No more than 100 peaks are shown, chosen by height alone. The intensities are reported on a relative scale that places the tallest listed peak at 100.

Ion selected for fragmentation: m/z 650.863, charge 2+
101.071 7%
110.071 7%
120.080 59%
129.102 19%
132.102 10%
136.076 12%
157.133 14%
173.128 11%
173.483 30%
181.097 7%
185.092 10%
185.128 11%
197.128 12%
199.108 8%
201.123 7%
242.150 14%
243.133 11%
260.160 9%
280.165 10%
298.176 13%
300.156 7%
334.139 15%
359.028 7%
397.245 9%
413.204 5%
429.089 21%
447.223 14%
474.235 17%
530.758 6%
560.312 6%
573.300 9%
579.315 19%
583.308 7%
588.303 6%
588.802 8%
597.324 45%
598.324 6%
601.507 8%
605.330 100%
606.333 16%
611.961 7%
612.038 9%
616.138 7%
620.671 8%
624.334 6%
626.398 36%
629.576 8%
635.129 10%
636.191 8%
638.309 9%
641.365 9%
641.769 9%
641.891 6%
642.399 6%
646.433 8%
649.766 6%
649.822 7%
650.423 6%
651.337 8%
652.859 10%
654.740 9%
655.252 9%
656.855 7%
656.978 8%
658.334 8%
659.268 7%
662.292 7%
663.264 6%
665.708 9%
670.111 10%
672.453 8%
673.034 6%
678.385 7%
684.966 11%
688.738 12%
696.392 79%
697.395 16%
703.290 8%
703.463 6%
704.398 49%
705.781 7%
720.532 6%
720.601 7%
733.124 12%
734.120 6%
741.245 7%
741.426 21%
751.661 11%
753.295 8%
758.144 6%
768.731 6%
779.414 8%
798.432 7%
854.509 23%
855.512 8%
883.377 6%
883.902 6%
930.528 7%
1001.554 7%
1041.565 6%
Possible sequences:
1) ALDPSLVPTFQL | near certain
Formula: C61H97N13O18
Calculated monoisotopic mass: 1299.7075 Da
Intensity explained: 44%
Bond coverage: 6 of 11
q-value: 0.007
Species: Homo sapiens
Peak assignments: y5 = 605.330, b7 = 696.392, Imm-F = 120.080, y6 = 704.398, b6 = 597.324, b6-H2O = 579.315, internal PTFQ = 474.235, b7 isotope = 697.395, y5 isotope = 606.333, y2-H2O = 242.150, a2 = 157.133, internal PSL = 298.176, y2-NH3 = 243.133, b2 = 185.128, y1 = 132.102, internal PSL-H2O = 280.165, y2 = 260.160, internal PSLV = 397.245, b7-H2O = 678.385, Imm-Q = 101.071, b3 = 300.156, b6 isotope = 598.324, b10 = 1041.565, y5-NH3 = 588.303, internal LDPS = 413.204

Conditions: The sample material stems from Homo sapiens. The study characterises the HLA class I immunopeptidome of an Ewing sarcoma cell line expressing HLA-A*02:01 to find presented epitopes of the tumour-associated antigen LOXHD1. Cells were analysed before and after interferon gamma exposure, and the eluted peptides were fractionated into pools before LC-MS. Sample conditions: run type: fraction series; strain: SK-N-MC expressing HLA-A*02:01; material: cells; health: Ewing sarcoma; treatment: interferon gamma; dose: 100 IU/mL; time: 24 h; extract: HLA class I peptides (bb7.2 immunoprecipitation); fraction: 7. The samples were not digested with a protease. Acquisition details: instrument Orbitrap Fusion, fragmentation HCD.